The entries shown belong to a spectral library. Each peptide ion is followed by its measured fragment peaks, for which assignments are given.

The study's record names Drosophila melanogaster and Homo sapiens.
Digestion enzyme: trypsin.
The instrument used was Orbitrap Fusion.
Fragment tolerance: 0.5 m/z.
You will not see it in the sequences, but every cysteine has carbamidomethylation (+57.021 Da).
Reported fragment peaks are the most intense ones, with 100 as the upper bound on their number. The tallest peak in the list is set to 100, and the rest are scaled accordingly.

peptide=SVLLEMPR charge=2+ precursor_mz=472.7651
114.6(3); 115.5(1); 129.6(1); 158.6(3);
159.4(100) (a2); 160.3(6); 175.4(6) (y1); 185.5(2);
186.6(1); 187.4(50) (b2); 188.3(3); 199.4(22);
200.4(2); 212.4(2); 213.4(2); 215.3(1);
227.4(11); 228.3(1); 233.3(1); 243.3(3);
254.3(1); 255.3(25) (y2-NH3); 256.3(2); 272.3(13) (y2 or a3);
273.3(1); 282.3(1); 300.3(15) (b3); 301.3(2);
323.4(2); 356.3(6); 380.0(2); 385.3(1);
386.3(5) (y3-NH3); 403.3(27) (y3); 404.3(4) (y3 M+1); 514.3(6) (y4-H2O);
515.3(3); 532.3(65) (y4); 533.2(15) (y4 M+1); 628.3(1);
645.3(69) (y5); 646.2(20) (y5 M+1); 647.2(1); 741.3(1);
758.3(87) (y6); 759.2(34) (y6 M+1); 760.2(3)
Assignment confidence: confident

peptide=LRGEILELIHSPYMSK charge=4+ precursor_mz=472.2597
120.0(30); 129.1(37); 130.1(21); 136.1(12) (immonium Y);
147.1(27) (y1); 157.1(11); 159.0(8); 173.0(6);
175.1(8); 177.0(7); 185.2(10); 187.1(8);
197.1(11); 199.2(14); 201.1(7); 203.1(6);
214.9(28); 216.1(11); 217.1(7); 225.1(17);
227.1(6); 228.3(7); 229.1(9); 233.1(7);
234.1(24) (y2); 242.1(6) (a2); 243.1(25); 246.1(9);
251.0(8); 253.1(7); 261.1(8); 262.3(11);
270.2(6) (b2); 271.2(34); 288.2(6); 326.3(7);
327.5(12); 328.2(6); 348.2(6); 356.1(9);
364.2(8); 365.1(15) (y3); 366.0(5) (y3 M+1); 393.1(11);
402.2(6); 416.2(25); 417.2(7); 425.3(36) (y7++);
426.3(9); 428.2(29); 429.2(8); 440.1(7);
446.4(7); 447.2(7); 451.0(7); 454.3(6);
455.4(8); 456.2(100) (b4); 457.1(28) (b4 M+1); 463.3(6);
464.3(7); 467.1(7); 475.1(6); 479.0(6);
481.5(7); 482.3(5); 485.1(7); 523.3(6);
524.1(6); 529.3(10); 530.3(9); 534.2(5);
538.4(10) (y9++); 541.2(27) (a5); 542.2(10); 562.2(8);
568.5(7); 569.2(74) (b5); 570.2(37) (b5 M+1); 571.1(6);
580.2(6); 585.2(10); 586.2(6); 594.0(23);
602.8(23) (y10++); 621.3(8); 625.2(30) (y5); 626.2(10) (y5 M+1);
654.2(6); 657.2(6); 659.3(9) (y11++); 682.2(17) (b6);
683.3(8) (b6 M+1); 694.1(6); 712.2(29) (y6); 713.2(16) (y6 M+1);
734.2(7); 831.3(8) (y7-H2O); 849.2(18) (y7); 850.1(9) (y7 M+1)
Assignment confidence: confident